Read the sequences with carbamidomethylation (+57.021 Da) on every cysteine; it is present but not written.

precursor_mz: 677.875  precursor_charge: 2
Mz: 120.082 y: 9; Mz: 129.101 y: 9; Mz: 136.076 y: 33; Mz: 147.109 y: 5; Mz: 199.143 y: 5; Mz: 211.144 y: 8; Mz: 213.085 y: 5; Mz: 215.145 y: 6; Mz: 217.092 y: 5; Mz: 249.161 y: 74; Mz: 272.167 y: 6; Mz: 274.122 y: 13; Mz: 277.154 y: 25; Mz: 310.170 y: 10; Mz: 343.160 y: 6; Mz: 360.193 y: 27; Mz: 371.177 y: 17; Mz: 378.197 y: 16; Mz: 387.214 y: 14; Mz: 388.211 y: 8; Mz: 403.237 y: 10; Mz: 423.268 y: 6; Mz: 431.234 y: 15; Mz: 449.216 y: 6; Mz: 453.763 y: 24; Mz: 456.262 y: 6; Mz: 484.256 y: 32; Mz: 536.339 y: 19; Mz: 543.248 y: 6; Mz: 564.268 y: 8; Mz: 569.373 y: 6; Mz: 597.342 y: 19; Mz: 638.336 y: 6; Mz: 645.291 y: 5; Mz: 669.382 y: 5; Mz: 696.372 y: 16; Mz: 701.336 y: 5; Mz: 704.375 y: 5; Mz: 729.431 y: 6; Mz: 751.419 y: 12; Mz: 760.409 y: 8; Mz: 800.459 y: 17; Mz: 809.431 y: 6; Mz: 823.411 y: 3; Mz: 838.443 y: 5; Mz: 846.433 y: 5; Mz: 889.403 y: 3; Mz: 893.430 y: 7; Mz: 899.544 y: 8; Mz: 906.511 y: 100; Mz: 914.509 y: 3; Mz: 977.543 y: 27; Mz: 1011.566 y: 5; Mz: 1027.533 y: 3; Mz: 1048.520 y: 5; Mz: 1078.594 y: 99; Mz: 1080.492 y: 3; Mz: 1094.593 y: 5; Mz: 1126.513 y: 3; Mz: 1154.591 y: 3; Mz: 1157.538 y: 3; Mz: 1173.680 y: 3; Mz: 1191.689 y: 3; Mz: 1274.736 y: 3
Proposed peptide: YLTAPICLLYK (secure, 99%)
PTMs: only the fixed ones; Theoretical neutral mass: 1353.7366 Da; Observed mass: 1353.735 Da; Residues the ladder does not order: P5-I6, L9-K11
Assigned peaks:
906.511 y7
1078.594 y9
249.161 a2
136.076 imm. Y
484.256 int. PICL
360.193 b3-18
977.543 y8
277.154 b2
453.763 y7^2+
597.342 int. PICLL
536.339 y4
371.177 int. PIC
378.197 b3
696.372 y5
431.234 b4-18
274.122 int. IC
129.101 y1-18
211.144 int. PI
760.409 int. PICLLY
423.268 y3
1173.680 y10-18
1191.689 y10

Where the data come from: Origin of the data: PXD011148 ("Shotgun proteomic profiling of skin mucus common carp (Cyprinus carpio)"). The specimen is from Cyprinus carpio. Sample conditions: material: skin mucus; treatment: Ichthyophthirius multifiliis exposure by cohabitation; time: 9 days post-exposure; group: exposed 9 days. Digestion of the proteins employed trypsin. The mass spectrometer was TripleTOF 5600.